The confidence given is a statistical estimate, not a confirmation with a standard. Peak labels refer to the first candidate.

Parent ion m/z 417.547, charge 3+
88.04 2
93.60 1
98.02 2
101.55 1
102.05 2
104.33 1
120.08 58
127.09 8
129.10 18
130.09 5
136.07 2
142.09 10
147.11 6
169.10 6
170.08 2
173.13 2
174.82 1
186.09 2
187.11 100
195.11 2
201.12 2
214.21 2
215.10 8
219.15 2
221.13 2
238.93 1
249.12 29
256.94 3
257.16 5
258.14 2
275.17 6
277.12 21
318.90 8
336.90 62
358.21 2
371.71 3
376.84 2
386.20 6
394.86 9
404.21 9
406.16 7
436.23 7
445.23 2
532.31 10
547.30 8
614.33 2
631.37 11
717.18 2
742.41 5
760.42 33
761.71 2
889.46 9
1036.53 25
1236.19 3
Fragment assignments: 147.11 (y1+ +K), 275.17 (y2+ +Q), 404.21 (y3+ +E), 532.31 (y4+ +K), 631.37 (y5+ +V), 760.42 (y6+ +E), 889.46 (y7+ +E), 445.23 (y7++), 1036.53 (y8+ +F), 215.10 (b2+ +DV), 129.10 (y1-H2O+), 130.09 (y1-NH3+), 257.16 (y2-H2O+), 258.14 (y2-NH3+), 386.20 (y3-H2O+), 742.41 (y6-H2O+), 371.71 (y6-H2O++), 436.23 (y7-H2O++), 88.04 (a1+), 187.11 (a2+), 249.12 (int. FE-CO), 277.12 (int. FE), 406.16 (int. FEE), 102.05 (imm(E)), 120.08 (imm(F))
Proposed peptide: DVFEEVKEQK, 0.99
Elemental formula: C55H87N13O20
Backbone bonds with an ion: 8 of 9
Protein's organism: Paramecium tetraurelia
Observed mass: 1249.619 Da

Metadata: Species sampled: Paramecium tetraurelia. Proteins were cut into peptides with trypsin. The instrument was timsTOF Pro 2.